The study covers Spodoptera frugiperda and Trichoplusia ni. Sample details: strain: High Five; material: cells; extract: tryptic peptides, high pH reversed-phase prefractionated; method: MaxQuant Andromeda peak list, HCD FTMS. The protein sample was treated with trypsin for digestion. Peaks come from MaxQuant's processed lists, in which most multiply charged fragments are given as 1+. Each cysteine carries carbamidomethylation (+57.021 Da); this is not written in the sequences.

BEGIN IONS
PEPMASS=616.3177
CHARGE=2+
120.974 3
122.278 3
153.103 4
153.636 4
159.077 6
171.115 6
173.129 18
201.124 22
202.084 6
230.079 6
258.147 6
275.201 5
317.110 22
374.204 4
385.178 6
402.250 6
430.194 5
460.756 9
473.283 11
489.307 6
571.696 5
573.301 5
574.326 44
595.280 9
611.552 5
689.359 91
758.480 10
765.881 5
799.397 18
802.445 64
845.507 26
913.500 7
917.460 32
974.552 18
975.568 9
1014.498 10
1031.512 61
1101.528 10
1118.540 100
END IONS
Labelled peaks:
a2	173.13
b2	201.12
int(SN)	202.08
int(ND)	230.08
int(SND)	317.11
y3	402.25
b4	430.19
y4	473.28
y5	574.33
y6	689.36
y7	802.45
y8	917.46
y9-NH3	1014.50
y9	1031.51
y10-NH3	1101.53
y10	1118.54
Potential peptides: {"ISNDLDTALNR": "confident"}
Modifications: none | Molecular formula: C50H86N16O20 | Theoretical neutral mass: 1230.6204 Da | Precursor mass error: +0.3 ppm | Intensity explained: 73% | Bonds covered: 8 of 10 | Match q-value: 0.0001